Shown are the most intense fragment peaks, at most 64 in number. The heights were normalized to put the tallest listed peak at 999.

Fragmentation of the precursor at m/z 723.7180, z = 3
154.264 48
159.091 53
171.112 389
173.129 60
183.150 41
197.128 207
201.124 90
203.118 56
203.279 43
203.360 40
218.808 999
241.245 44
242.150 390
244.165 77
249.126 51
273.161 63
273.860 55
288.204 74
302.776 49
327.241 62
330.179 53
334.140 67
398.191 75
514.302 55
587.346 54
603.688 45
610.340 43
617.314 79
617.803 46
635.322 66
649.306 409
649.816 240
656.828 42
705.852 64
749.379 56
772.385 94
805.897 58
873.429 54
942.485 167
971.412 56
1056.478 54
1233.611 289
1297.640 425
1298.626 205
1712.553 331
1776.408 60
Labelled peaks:
ion	m/z
y6	635.32
y7	772.39
y9	942.49
y12	1297.64
y12++	649.31
y13++	705.85
y14++	749.38
b2	171.11
b3	242.15
y5-CH4SO	514.30
y12-CH4SO++	617.31
Hits: {"LGALGFLSLPEEGIHGNM(+15.99)GLK": "good"}
Modifications: oxidation on M18
Monoisotopic mass: 2168.1300 Da
Backbone bonds with an ion: 8 of 20
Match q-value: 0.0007
Source protein: carboxylesterase (clt, Q9W2F4)
Location: 156-176
Protein's organism: Drosophila melanogaster

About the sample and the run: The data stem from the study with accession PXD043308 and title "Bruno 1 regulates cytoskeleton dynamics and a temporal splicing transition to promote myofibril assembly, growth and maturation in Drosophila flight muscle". The sample was taken from Drosophila melanogaster. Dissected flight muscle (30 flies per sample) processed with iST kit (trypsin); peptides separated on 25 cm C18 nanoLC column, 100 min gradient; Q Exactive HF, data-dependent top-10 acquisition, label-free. The sample: material: flight muscle. Proteins were cut into peptides with trypsin. Measured on Q Exactive HF (HCD).